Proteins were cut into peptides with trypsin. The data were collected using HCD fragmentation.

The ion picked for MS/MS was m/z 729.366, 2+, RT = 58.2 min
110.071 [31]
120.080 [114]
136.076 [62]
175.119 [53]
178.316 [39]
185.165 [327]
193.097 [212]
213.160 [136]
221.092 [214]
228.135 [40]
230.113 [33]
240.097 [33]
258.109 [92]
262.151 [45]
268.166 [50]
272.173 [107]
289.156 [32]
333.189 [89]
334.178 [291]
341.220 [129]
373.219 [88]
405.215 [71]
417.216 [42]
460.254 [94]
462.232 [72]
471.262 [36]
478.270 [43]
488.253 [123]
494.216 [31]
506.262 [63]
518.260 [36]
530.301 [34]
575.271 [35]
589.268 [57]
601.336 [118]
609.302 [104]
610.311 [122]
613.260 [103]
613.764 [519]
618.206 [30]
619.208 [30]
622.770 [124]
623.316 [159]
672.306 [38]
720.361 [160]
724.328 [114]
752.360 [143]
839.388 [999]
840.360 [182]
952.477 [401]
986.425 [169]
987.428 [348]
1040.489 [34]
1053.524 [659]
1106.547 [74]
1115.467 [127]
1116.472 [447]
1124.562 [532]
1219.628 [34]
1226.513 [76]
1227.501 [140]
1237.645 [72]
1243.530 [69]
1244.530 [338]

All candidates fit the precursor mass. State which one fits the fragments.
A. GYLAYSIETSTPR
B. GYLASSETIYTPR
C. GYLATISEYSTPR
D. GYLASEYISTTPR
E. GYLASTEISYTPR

C: GYLATISEYSTPR.

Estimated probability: 0.99
Fragment assignments: 175.119 is y1, 272.173 is y2, 373.219 is y3, 460.254 is y4, 623.316 is y5, 752.360 is y6, 839.388 is y7, 952.477 is y8, 1053.524 is y9, 1124.562 is y10, 1237.645 is y11, 221.092 is b2, 334.178 is b3, 405.215 is b4, 506.262 is b5, 518.260 is y9-H2O^2, 1106.547 is y10-H2O, 1219.628 is y11-H2O, 488.253 is b5-H2O, 601.336 is b6-H2O, 193.097 is a2, 478.270 is a5, 720.361 is p-H2O^2, 136.076 is imm(Y)
Looks chimeric with: LVQEFDDFEASR/2 at m/z 728.34, with 213.160 is b2, 262.151 is y2, 333.189 is y3, 341.220 is b3, 462.232 is y4, 609.302 is y5, 724.328 is y6, 986.425 is y8, 1115.467 is y9, 1243.530 is y10